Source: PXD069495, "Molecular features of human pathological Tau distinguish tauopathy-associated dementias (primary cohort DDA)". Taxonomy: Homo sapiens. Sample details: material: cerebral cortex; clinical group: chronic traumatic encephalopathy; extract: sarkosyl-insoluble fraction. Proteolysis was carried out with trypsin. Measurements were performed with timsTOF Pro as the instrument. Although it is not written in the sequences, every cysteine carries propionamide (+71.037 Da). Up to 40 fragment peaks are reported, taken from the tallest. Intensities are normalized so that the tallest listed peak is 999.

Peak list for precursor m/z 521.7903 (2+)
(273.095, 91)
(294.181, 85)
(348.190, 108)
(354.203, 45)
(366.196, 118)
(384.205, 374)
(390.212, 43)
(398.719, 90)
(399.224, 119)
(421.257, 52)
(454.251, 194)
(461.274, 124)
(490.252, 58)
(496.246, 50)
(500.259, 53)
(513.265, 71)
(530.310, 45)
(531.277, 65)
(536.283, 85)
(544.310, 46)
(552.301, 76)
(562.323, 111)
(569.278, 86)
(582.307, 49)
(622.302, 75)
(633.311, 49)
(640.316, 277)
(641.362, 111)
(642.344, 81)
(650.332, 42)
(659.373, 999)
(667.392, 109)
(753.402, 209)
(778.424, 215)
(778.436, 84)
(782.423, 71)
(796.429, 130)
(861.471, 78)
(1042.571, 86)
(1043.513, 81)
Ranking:
1) FVHPTLSNK - 0.99
Molecular formula: C48H75N13O13; Mass error: +5.1 ppm; Intensity explained: 60%; Backbone bonds with an ion: 6 of 8; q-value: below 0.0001; Protein match: Receptor expression-enhancing protein 2 (REEP2, Q9BRK0); Location: 91-99; Species: Homo sapiens; Residues the ladder does not order: F1-V2, N8-K9
Peak identities: 348.190: y3; 366.196: b3-H2O; 384.205: b3; 390.212: y7-NH3++; 398.719: y7++; 399.224: int(PTLS); 461.274: y4; 513.265: int(PTLSN); 544.310: y5-H2O; 562.323: y5; 582.307: b5; 641.362: y6-H2O; 642.344: y6-NH3; 659.373: y6; 778.424: y7-H2O; 782.423: b7; 796.429: y7; 1042.571: p